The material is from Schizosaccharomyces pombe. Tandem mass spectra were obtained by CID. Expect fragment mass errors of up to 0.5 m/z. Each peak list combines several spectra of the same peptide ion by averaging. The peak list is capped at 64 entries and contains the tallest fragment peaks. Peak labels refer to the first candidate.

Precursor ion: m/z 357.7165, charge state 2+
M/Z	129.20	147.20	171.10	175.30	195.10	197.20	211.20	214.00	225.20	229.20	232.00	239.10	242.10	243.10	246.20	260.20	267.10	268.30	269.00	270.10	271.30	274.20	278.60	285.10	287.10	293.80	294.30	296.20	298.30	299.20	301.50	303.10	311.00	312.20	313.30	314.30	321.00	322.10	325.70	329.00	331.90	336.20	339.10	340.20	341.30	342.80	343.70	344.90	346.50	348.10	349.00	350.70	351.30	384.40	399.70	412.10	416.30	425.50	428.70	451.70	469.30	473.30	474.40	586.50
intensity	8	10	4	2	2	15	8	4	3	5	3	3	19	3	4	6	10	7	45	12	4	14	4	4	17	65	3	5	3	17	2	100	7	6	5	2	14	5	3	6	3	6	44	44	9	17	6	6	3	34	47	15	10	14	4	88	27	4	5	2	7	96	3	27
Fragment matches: 246.20 = y2; 303.10 = y3; 416.30 = y4; 473.30 = y5; 586.50 = y6; 293.80 = y6(2+); 129.20 = b2; 242.10 = b3; 299.20 = b4; 412.10 = b5; 469.30 = b6; 349.00 = parent-18(2+); 474.40 = y5 isotope
Proposed peptide: GALGIGAR
Chance of being right: 0.99
Formula: C30H55N11O9
Intensity explained: 52%
Order taken from the database: G1-A2, A7-R8